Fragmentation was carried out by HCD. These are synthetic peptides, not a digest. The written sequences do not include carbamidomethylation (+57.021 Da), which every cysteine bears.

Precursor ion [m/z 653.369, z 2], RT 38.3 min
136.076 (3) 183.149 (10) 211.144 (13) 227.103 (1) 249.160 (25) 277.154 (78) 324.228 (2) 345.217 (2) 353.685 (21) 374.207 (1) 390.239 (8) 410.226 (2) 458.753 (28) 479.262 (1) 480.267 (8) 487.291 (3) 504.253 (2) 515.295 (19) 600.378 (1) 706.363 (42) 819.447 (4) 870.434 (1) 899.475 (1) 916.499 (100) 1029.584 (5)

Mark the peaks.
{"480.27": "y4", "706.36": "y6 +PE", "353.69": "y6^2+", "819.45": "y7 +L", "410.23": "y7^2+", "916.50": "y8 +P", "458.75": "y8^2+", "1029.58": "y9 +I", "515.30": "y9^2+", "277.15": "b2 +IY", "390.24": "b3 +I", "487.29": "b4 +P", "600.38": "b5 +L", "899.48": "y8-17", "249.16": "a2", "183.15": "internal IP-28", "211.14": "internal IP", "227.10": "internal PE", "324.23": "internal IPL", "374.21": "internal YIP", "136.08": "imm(Y)"}

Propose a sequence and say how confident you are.
IYIPLPEPHAR
ID confidence: very high

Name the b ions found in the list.
b2, b3, b4 and b5.

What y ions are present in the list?
y4, y6, y7, y8 and y9.

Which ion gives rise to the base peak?
It is y8 at m/z 916.499: the last 8 residues (PLPEPHAR), charge 1+.

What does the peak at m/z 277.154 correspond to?
m/z 277.154 is labelled b2, which refers to the first 2 residues (IY), charge 1+.